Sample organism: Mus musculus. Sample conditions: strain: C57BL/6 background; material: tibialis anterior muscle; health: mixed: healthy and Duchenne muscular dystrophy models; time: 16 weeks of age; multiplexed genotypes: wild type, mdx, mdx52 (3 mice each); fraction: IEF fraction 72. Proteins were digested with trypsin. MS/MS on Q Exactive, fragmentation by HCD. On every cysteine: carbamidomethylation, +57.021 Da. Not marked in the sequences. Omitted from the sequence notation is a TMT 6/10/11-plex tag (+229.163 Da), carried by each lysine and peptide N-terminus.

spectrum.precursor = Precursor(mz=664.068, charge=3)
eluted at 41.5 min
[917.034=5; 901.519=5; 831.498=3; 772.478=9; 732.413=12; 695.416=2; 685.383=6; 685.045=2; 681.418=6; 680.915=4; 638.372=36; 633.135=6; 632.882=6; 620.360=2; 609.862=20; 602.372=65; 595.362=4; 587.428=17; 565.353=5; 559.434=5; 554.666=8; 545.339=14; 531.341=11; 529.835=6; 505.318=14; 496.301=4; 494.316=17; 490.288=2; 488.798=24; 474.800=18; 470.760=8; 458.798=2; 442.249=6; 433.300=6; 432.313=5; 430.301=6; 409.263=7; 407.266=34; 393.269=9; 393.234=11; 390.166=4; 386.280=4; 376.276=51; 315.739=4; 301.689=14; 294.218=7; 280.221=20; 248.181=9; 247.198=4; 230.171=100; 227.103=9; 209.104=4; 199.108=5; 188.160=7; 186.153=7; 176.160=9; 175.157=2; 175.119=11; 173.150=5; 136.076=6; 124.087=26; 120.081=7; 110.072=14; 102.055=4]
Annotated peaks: y1 +K 376.276, y2 +E 505.318, y3 +P 602.372, y3++ 301.689, y5 +GL 772.478, y6 +E 901.519, b1 +K 587.428, b1++ 294.218, b3++ +PE 407.266, b4++ +Y 488.798, b5++ +L 545.339, b6++ +E 609.862, b7++ +G 638.372, a1 559.434, int(PE-CO) 199.108, int(PE) 227.103, int(PEY) 390.166, imm E 102.055, imm Y 136.076, whole tag 230.171
Proposed sequence: KPEYLEGLPEK
Assignment confidence: 99%
Elemental formula: C84[13C]12H155N16[15N]3O25; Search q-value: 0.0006; Residues whose order the peaks leave open: P2-E3